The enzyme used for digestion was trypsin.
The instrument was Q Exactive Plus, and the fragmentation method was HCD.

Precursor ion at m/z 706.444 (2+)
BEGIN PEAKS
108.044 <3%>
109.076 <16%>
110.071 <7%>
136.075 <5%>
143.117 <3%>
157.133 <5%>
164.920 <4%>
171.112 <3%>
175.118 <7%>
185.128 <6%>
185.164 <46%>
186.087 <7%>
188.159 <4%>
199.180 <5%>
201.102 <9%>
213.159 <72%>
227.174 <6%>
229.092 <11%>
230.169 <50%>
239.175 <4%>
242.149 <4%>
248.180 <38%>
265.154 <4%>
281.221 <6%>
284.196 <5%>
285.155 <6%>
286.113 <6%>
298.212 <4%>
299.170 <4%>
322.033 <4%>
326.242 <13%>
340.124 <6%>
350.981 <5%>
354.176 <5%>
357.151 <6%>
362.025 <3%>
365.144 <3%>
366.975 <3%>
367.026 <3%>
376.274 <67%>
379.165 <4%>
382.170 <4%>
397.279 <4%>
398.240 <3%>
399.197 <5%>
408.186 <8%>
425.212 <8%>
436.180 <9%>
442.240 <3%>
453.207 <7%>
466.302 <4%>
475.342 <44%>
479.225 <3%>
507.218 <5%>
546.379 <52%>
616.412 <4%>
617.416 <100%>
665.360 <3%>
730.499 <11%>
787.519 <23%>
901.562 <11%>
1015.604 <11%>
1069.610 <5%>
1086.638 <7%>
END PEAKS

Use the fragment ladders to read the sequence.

A neutral mass of 1410.873 Da follows from the precursor at m/z 706.444 with charge 2+.

With water plus a proton (19.018) as the starting point, the y ladder from the C-terminus reads:
y1 376.274: +357.256 = K(+229.16)
y2 475.342: +99.068 = V
y3 546.379: +71.037 = A
y4 617.416: +71.037 = A
y5 730.499: +113.083 = L/I
y6 787.519: +57.020 = G
y7 901.562: +114.043 = N
y8 1015.604: +114.042 = N
y9 1086.638: +71.034 = A
From the final y ion to the whole peptide (MH+): 325.24 = a gap of unknown composition

b ions: N-terminus first, starting mass one proton (1.007):
b2 213.159: +212.152 = a gap (could be L/I + V, in either order)
b3 326.242: +113.083 = L/I
b4 397.279: +71.037 = A

That gives {212.152}LANNGLAAVK(+229.16); these steps do not settle the rest. Leu and Ile weigh the same, so both are written L.

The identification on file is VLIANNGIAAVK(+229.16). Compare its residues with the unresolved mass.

Gap 212.152 -> VL (212.152)
Calculated mass 1410.876 Da; observed 1410.873 Da.

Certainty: 0.99
Fragment matches:
143.117 internal GI-CO
157.133 internal IA-CO
171.112 internal GI
185.128 internal IA
185.164 a2
186.087 internal AN
199.180 internal LI-CO
213.159 b2
227.174 internal LI
229.092 internal NN
230.169 cleaved tag
242.149 internal GIA
285.155 internal NGI
286.113 internal NNG
298.212 internal LIA
299.170 internal IAN
326.242 b3
357.151 internal ANNG
376.274 y1
397.279 b4
399.197 internal NNGI
475.342 y2
546.379 y3
617.416 y4
665.360 b7-NH3
730.499 y5
787.519 y6
901.562 y7
1015.604 y8
1069.610 y9-NH3
1086.638 y9